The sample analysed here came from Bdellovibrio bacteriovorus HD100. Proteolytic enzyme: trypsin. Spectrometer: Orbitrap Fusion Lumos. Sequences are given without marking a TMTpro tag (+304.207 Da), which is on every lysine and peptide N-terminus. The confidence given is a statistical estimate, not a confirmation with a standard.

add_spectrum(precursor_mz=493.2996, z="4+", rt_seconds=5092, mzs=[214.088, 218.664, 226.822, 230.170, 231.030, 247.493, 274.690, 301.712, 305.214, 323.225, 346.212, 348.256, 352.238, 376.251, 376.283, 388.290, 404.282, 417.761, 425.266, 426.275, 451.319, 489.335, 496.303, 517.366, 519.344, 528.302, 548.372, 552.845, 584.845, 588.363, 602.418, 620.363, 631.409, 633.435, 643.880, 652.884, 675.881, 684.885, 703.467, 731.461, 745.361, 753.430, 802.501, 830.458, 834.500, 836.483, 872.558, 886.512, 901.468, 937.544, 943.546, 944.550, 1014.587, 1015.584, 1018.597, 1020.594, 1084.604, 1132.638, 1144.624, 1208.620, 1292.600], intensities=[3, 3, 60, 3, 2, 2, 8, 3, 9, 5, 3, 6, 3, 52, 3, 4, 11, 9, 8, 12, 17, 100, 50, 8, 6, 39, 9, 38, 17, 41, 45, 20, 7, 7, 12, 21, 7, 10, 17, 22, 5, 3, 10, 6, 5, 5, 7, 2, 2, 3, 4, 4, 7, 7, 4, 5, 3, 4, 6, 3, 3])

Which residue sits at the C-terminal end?
Lysine (K)

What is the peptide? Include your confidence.
ALLEALGM[+15.9949]PFRK
Certainty: 0.99

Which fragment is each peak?
* 305.214 = cleaved tag
* 348.256 = a1
* 376.251 = b1
* 417.761 = y4-NH3^2
* 426.275 = y4^2
* 451.319 = y1
* 489.335 = b2
* 496.303 = y6-CH4SO^2
* 528.302 = y6^2
* 552.845 = y7-CH4SO^2
* 584.845 = y7^2
* 588.363 = y8-CH4SO^2
* 602.418 = b3
* 620.363 = y8^2
* 652.884 = y9-CH4SO^2
* 675.881 = y9-H2O^2
* 684.885 = y9^2
* 703.467 = a4
* 731.461 = b4
* 802.501 = b5

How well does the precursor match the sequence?
Calc. m/z 493.2993, error +0.7 ppm.

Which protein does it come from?
Large ribosomal subunit protein uL5 (rplE, Q6MJ25), residues 168 to 179.

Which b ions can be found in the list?
b1, b2, b3, b4 and b5.

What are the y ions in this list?
y1, y4, y6, y7, y8 and y9.